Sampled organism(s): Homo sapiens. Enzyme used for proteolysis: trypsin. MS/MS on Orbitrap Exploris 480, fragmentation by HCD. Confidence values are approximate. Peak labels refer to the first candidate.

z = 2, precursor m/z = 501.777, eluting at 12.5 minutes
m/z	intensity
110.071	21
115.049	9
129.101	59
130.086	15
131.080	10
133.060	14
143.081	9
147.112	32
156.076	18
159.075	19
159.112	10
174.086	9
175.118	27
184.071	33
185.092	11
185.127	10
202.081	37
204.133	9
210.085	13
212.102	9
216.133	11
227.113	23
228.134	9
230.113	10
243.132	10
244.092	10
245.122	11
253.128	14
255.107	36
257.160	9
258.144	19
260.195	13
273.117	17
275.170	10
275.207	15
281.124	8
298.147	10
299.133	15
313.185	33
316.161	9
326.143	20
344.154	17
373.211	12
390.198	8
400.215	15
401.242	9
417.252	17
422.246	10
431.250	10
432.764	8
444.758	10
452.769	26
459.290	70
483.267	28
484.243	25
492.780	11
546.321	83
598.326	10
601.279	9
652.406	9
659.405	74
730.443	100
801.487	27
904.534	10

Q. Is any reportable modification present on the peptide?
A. No, none.

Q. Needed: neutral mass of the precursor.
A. From (m/z − 1.00728) × 2 we get 1001.539 Da.

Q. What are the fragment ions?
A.
y1 +K	147.112
y2 +K	275.207
y4 +PS	459.290
y5 +S	546.321
y6 +L	659.405
y7 +A	730.443
y8^2+ +A	401.242
y9^2+ +S	444.758
b2 +GG	115.049
b3 +S	202.081
b4 +A	273.117
b5 +A	344.154
y1-H2O	129.101
y1-NH3	130.086
b3-H2O	184.071
b4-H2O	255.107
b5-H2O	326.143
a3	174.086
a4	245.122
a5	316.161
SA-CO internal	131.080
AA internal	143.081
SA internal	159.075
SP internal	185.092
AL internal	185.127
SAA-H2O internal	212.102
SK internal	216.133
SAA internal	230.113
PSK internal	313.185
SPSK internal	400.215

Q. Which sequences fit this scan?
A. GGSAALSPSKK
Est. probability: 0.99